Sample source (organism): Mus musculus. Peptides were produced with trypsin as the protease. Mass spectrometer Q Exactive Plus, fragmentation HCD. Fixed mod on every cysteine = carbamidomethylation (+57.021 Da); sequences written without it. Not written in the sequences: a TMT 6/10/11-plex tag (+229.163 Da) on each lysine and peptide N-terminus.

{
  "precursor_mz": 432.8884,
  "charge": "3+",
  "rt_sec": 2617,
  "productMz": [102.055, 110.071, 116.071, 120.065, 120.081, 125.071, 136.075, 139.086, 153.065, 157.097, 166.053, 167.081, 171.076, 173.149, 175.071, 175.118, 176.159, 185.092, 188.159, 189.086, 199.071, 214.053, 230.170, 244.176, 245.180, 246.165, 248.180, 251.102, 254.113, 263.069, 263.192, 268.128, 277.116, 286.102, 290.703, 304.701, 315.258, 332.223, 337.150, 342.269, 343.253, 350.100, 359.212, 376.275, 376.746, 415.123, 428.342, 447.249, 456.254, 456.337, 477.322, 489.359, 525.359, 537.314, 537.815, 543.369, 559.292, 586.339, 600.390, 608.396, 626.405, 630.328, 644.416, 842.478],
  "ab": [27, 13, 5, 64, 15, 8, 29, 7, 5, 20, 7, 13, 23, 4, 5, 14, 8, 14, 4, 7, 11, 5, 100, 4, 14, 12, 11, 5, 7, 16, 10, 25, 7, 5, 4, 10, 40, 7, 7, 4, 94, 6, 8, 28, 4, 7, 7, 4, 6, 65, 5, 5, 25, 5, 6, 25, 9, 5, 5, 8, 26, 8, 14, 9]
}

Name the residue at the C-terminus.
The residue is threonine (T).

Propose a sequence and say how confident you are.
1) ILSTM(ox)DSPST (prob. 0.98)

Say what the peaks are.
102.055,y1-18
120.065,y1
157.097,internal SP-28
167.081,internal SP-18
185.092,internal SP
189.086,y2-18
230.170,tag ion
263.069,internal M(ox)D
315.258,a1
343.253,b1
350.100,internal M(ox)DS
428.342,a2
456.337,b2
525.359,b3-18
543.369,b3
626.405,b4-18
644.416,b4
842.478,b6-64

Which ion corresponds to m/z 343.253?
The ion observed at m/z 343.253 is b1. It represents the first residue (I), charge 1+.